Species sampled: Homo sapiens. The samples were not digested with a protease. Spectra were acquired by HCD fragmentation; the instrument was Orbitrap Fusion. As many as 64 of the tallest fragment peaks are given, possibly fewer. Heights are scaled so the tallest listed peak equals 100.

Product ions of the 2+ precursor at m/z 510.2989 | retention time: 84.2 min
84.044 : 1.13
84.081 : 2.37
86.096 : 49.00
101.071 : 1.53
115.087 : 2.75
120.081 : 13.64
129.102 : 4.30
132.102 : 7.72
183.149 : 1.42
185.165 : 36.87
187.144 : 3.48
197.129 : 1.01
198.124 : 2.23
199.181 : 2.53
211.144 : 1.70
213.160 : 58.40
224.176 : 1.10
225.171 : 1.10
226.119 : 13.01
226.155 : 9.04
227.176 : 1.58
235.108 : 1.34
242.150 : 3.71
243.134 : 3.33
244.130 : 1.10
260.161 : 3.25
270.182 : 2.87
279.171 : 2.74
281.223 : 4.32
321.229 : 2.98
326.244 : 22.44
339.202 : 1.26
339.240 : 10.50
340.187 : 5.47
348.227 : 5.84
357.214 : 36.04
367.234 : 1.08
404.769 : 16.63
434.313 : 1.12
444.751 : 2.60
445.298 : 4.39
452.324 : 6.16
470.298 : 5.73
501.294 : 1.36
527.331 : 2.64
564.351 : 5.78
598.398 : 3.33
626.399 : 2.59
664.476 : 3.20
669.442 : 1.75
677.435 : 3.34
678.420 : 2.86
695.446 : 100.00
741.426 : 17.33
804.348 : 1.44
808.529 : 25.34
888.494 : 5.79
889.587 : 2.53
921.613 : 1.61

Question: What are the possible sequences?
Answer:
* RILGSVDFL, probability 95%

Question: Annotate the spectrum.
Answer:
86.096: imm(L/I)
741.426: b(7)
120.081: imm(F)
132.102: y(1)
888.494: b(8)
279.171: y(2)
527.331: b(5)
444.751: b(8)(2+)
626.399: b(6)
501.294: precursor-H2O(2+)
Further peaks fit a co-eluting peptide: VLIPKLPQL, charge 2, m/z 510.85; its peaks: b(2) 213.160, y(2) 260.161, b(3) 326.244, y(3) 357.214, y(4) 470.298, b(6) 664.476, y(6) 695.446, y(7) 808.529, b(8) 889.587, y(8) 921.613